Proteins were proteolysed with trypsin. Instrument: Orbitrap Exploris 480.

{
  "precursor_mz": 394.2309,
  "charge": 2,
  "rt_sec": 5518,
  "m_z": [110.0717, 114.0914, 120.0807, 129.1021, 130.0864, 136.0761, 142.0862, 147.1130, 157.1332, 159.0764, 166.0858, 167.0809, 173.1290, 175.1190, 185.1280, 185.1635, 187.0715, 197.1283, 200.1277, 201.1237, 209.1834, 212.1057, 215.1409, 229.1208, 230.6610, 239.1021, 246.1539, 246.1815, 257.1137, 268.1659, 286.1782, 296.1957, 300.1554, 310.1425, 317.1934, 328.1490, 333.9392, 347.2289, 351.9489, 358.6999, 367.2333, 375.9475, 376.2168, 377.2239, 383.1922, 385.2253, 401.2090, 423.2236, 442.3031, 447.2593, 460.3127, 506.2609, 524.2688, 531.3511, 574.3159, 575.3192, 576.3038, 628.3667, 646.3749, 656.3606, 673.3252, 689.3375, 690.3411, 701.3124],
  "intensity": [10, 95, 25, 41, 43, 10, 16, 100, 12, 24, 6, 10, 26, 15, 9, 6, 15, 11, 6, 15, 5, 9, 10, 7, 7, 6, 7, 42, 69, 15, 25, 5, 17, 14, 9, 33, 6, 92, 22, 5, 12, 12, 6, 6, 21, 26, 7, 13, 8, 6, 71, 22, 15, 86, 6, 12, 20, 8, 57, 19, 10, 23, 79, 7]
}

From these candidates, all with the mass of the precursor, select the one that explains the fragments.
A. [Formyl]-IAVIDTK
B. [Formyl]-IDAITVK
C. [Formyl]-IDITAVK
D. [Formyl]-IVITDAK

[Formyl]-IDAITVK, listed as B.

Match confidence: probable, 85%
Assigned peaks: a1 = 114.0914, y1-H2O = 129.1021, y1-NH3 = 130.0864, b1 = 142.0862, y1 = 147.1130, internal AI-CO = 157.1332, internal DA-CO = 159.0764, internal TV-CO = 173.1290, internal AI = 185.1280, internal DA = 187.0715, internal IT-H2O = 197.1283, internal TV = 201.1237, internal IT = 215.1409, a2 = 229.1208, y4++ = 230.6610, b2-H2O = 239.1021, y2 = 246.1815, b2 = 257.1137, internal AIT-H2O = 268.1659, internal AIT = 286.1782, a3 = 300.1554, b3-H2O = 310.1425, b3 = 328.1490, y3 = 347.2289, parent-H2O++ = 385.2253, b4-H2O = 423.2236, y4-H2O = 442.3031, y4 = 460.3127, b5-H2O = 524.2688, y5 = 531.3511, y6-H2O = 628.3667, y6 = 646.3749